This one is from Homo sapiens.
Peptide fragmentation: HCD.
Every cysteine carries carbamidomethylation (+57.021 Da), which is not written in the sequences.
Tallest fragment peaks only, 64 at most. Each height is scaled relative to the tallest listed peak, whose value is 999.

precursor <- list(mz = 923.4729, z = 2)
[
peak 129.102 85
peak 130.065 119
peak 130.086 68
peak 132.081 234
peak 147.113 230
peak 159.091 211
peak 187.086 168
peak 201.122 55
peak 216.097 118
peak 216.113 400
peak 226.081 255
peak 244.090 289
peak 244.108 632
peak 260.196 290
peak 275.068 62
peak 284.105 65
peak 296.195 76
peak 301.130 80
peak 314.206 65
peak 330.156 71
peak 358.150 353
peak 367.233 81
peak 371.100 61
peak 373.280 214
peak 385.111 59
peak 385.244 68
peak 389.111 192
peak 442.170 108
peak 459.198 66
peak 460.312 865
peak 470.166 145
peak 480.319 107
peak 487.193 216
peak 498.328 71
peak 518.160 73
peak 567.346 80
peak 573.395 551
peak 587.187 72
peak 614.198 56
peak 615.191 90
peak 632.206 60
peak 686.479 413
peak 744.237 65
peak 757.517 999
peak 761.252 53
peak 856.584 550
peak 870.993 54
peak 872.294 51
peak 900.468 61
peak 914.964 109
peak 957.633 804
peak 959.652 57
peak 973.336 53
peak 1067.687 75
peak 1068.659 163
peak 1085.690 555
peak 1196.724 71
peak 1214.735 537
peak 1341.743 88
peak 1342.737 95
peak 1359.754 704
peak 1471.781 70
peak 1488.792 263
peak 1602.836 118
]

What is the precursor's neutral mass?
Result 1844.931 Da; calc: (m/z − 1.00728) × 2.

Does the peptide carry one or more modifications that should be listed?
Yes; acetylation on the N-terminus.

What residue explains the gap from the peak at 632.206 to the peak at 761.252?
A residue mass of 129.043, that of glutamate (E), matches the observed gap of 129.046.

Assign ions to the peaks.
757.517 [y7], 460.312 [y4], 957.633 [y9], 1085.690 [y10], 573.395 [y5], 856.584 [y8], 1214.735 [y11], 686.479 [y6], 260.196 [y2], 147.113 [y1], 373.280 [y3], 159.091 [imm W], 1068.659 [y10-NH3], 914.964 [precursor-NH3²⁺], 615.191 [b4-NH3], 129.102 [y1-H2O], 296.195 [LLS-H2O internal], 1067.687 [y10-H2O], 1196.724 [y11-H2O], 130.086 [y1-NH3], 385.244 [TVAL internal], 314.206 [LLS internal], 632.206 [b4], 614.198 [b4-H2O], 201.122 [TV internal], 973.336 [b7-NH3], 761.252 [b5], 872.294 [b6-NH3]

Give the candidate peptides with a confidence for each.
[Acetyl]-WNECEQTVALLSLLK - 95%

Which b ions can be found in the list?
b4 and b5.

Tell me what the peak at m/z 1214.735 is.
The peak at m/z 1214.735 belongs to y11, i.e. the last 11 residues (EQTVALLSLLK), charge 1+.